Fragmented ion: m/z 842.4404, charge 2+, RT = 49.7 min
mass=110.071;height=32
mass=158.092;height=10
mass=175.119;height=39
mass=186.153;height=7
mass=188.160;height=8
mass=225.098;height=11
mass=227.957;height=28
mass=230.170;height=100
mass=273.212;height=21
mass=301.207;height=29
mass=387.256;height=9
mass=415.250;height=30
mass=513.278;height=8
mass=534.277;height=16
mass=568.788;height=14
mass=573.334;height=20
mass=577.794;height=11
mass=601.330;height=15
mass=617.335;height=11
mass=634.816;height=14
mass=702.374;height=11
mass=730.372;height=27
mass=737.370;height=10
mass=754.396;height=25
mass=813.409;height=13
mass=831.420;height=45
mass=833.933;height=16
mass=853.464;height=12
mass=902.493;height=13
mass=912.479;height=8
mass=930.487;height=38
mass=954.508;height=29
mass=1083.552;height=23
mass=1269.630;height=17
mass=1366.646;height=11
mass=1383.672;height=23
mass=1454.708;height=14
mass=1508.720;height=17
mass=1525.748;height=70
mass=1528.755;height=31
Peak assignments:
y1 +R 175.119
y5 617.335
y6 +H 754.396
y7 +V 853.464
y8 +T 954.508
y9 +E 1083.552
y10 +W 1269.630
y11 +N 1383.672
b1 +[TMT6plex]-A 301.207
b2 +N 415.250
b3 +W 601.330
b4 +E 730.372
b5 +T 831.420
b6 +V 930.487
b7 2+ +H 534.277
b8 2+ +S 577.794
b9 2+ +N 634.816
y1-NH3 158.092
y4-NH3 513.278
y6-NH3 737.370
y11-NH3 1366.646
b5-H2O 813.409
b6-H2O 912.479
b8-H2O 2+ 568.788
a1 273.212
a2 387.256
a3 573.334
a4 702.374
a6 902.493
precursor-NH3 2+ 833.933
internal HS 225.098
imm. H 110.071
cleaved tag 230.170
Proposed sequence: [TMT6plex]-ANWETVHSNLQR
Posterior probability: 99%
Modifications: a TMT 6/10/11-plex tag on the N-terminus; Chemical formula: C70[13C]4H115N22[15N]O22; Theoretical neutral mass: 1682.8692 Da; Explained intensity: 80%

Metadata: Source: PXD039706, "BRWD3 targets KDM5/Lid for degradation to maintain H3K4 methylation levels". Sample: Drosophila melanogaster. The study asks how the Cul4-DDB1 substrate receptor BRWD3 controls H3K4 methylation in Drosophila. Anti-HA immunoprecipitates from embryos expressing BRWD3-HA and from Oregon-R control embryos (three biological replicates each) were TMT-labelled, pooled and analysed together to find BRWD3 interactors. Experimental condition: material: embryos; time: 18-24 h after egg laying; extract: anti-HA immunoprecipitation; mixed conditions: BRWD3-HA IP and Oregon-R control IP, 3 replicates each. The sample was digested using trypsin. Tandem mass spectra were obtained on Orbitrap Fusion by means of HCD fragmentation.